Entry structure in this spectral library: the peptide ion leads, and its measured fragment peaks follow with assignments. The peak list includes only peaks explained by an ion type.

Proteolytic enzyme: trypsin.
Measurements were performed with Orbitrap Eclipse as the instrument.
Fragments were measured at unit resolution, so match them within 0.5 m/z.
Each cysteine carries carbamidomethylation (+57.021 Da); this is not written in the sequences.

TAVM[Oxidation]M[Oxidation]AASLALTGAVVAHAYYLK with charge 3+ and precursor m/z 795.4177
	147.1 ... 65 y1
	173.1 ... 83 b2
	272.2 ... 76 b3
	586.4 ... 64 y4
	597.5 ... 71 b12²⁺
	703.6 ... 89 y13²⁺
	708.4 ... 61 b7
	865.5 ... 100 y7
	866.6 ... 71 y7+i
	964.7 ... 79 y8
	1134.8 ... 54 y10
	1191.7 ... 90 y11
	1192.7 ... 61 y11+i
	1292.8 ... 83 y12
Estimated probability: 0.99

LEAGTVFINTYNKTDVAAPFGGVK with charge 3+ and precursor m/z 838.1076
	120.0 ... 26 imm F
	215.3 ... 68 a2
	243.2 ... 52 b2
	604.4 ... 45 y6
	662.5 ... 28 b12²⁺
	675.5 ... 25 y7
	690.5 ... 27 a7
	746.5 ... 44 y8
	784.4 ... 29 y15²⁺
	897.9 ... 30 y17²⁺
	960.7 ... 27 y10
	971.9 ... 66 y18²⁺
	1061.7 ... 31 y11
	1071.7 ... 30 y20²⁺
	1100.5 ... 30 y21²⁺
	1135.9 ... 100 y22²⁺
Estimated probability: 0.99